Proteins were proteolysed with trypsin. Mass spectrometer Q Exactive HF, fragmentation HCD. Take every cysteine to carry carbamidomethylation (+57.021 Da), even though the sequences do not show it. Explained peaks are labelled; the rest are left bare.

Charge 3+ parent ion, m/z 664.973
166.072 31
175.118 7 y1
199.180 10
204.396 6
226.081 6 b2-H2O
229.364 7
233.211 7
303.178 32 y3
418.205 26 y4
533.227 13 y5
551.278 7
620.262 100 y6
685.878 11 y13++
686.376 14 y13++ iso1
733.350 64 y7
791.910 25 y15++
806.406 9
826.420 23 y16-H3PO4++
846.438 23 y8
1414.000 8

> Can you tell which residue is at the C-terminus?
Arginine, R.

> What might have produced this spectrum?
ENS[+79.9663]PDARPTVIISDDAGR (confidence 99%)